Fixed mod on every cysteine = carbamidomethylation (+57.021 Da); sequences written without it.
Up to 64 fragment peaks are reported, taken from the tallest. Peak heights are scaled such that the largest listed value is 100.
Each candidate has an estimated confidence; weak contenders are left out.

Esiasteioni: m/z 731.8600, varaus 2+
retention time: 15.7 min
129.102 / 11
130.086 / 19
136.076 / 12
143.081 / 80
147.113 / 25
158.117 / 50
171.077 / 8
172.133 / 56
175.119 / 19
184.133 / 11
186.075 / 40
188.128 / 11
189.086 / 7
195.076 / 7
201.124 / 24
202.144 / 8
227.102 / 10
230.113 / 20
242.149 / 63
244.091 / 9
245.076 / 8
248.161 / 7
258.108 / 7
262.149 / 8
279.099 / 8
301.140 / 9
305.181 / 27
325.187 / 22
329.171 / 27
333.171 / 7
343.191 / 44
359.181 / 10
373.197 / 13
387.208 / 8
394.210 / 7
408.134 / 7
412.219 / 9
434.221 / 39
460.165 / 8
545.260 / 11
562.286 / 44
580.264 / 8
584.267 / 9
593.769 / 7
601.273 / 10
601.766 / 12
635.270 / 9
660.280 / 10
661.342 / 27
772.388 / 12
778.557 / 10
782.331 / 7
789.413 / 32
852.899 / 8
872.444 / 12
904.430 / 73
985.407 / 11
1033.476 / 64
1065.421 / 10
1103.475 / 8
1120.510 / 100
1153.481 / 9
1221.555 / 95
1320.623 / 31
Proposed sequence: (+43.01)-VVTSEDQVQEGTK
Confidence in the match: probable
Modified residues: carbamylation on the N-terminus; Elemental formula: C59H99N17O26; Theoretical neutral mass: 1461.6947 Da; Error: +7.3 ppm; Explained intensity: 64%; Bond coverage: 12 of 12; Protein match: Cytoskeleton-associated protein 2 (CKAP2, Q8WWK9); Residues whose order the peaks leave open: none
Peak annotations: y1 = 147.11; y2 = 248.16; y3 = 305.18; y4 = 434.22; y5 = 562.29; y6 = 661.34; y7 = 789.41; y8 = 904.43; y9 = 1033.48; y10 = 1120.51; y11 = 1221.56; y12 = 1320.62; b1 = 143.08; b2 = 242.15; y1-H2O = 129.10; y1-NH3 = 130.09; y5-NH3 = 545.26; y7-NH3 = 772.39; y10-NH3 = 1103.48; b3-H2O = 325.19; b4-H2O = 412.22; internal TS-H2O = 171.08; internal TS = 189.09; internal VT = 201.12; internal QE-CO = 230.11; internal DQ = 244.09; internal ED = 245.08; internal QE = 258.11; internal SEDQ = 460.17

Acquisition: Species of origin: Homo sapiens. Experimental condition: run type: fraction series; strain: HEK293; material: cells; fraction: 03. Digestion enzyme: trypsin. The experiment used HCD for fragmentation.